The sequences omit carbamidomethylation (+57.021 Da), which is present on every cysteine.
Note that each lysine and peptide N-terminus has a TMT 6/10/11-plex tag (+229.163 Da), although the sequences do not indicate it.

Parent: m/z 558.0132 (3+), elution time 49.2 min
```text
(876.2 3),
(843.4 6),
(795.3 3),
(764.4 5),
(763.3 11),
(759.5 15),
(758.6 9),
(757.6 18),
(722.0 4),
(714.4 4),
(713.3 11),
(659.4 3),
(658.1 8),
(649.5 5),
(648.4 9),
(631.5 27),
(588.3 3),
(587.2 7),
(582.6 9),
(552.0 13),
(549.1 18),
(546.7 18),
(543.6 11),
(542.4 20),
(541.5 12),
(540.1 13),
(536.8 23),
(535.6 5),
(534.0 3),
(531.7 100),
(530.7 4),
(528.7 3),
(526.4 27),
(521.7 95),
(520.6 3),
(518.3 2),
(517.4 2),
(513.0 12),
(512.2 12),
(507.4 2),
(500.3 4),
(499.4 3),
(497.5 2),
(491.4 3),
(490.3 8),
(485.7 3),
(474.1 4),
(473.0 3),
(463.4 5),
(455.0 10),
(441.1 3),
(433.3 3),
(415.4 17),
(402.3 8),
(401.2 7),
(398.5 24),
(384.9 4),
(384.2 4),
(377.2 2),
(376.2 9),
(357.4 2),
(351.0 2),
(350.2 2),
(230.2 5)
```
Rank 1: LKEPDAPSK
ID confidence: 60%
Lower-ranked matches: none found
Measured neutral mass: 1671.018 Da
Marked peaks:
* 521.7 = b5²⁺
* 631.5 = y4
* 542.4 = y3-H2O
* 415.4 = b3²⁺
* 552.0 = p-H2O³⁺
* 455.0 = b4-H2O²⁺
* 376.2 = y1
* 843.4 = y6
* 463.4 = y2
* 377.2 = y1 M+1

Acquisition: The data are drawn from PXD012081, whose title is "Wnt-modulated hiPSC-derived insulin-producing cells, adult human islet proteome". The sample was taken from Homo sapiens. Recorded for this sample: run type: fraction series; material: hiPSC-derived pancreatic endocrine cells and adult pancreatic islets (mixed in TMT pool); extract: basic pH reversed-phase peptide fraction. The protease here was trypsin. These are CID spectra acquired on Orbitrap Fusion. Fragment tolerance: 0.5 m/z.